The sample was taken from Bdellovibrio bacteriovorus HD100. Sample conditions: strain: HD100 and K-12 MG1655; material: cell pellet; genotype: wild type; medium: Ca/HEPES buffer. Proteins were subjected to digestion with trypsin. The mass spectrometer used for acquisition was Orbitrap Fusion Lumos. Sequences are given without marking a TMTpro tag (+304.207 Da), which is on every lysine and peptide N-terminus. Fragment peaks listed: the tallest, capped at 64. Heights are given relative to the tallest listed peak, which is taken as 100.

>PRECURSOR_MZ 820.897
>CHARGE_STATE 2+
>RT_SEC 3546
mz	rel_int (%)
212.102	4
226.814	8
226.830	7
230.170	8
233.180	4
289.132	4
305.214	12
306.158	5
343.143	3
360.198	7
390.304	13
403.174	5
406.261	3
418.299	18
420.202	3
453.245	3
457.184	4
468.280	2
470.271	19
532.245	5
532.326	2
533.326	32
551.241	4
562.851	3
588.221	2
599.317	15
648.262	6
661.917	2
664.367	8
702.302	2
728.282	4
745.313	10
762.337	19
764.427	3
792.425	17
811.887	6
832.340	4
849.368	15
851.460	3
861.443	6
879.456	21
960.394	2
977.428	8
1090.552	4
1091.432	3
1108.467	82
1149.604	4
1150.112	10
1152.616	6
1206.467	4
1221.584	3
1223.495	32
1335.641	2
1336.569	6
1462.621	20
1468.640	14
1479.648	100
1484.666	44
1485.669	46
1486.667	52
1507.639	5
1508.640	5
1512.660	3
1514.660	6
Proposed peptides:
1) IDMQSPNMNMR: very high, 99%
Monoisotopic mass: 1639.7805 Da
Explained intensity: 47%
Backbone bonds with an ion: 8 of 10
Species: Bdellovibrio bacteriovorus
Precursor neutral mass: 1639.779 Da
Matched peaks: y2+ 306.158 | y3+ 420.202 | y4+ 551.241 | y6+ 762.337 | y7+ 849.368 | y8+ 977.428 | y9+ 1108.467 | y10+ 1223.495 | b1+ 418.299 | b2+ 533.326 | b3+ 664.367 | b4+ 792.425 | b5+ 879.456 | b7+ 1090.552 | b8+ 1221.584 | b9+ 1335.641 | y2-NH3+ 289.132 | y3-NH3+ 403.174 | y5-NH3+ 648.262 | y6-NH3+ 745.313 | y7-NH3+ 832.340 | y8-NH3+ 960.394 | y9-NH3+ 1091.432 | y10-NH3+ 1206.467 | b5-H2O+ 861.443 | a1+ 390.304 | a4+ 764.427 | a5+ 851.460 | p-H2O++ 811.887 | int. PN 212.102 | int. PNM 343.143 | int. PNMN 457.184 | cleaved tag 305.214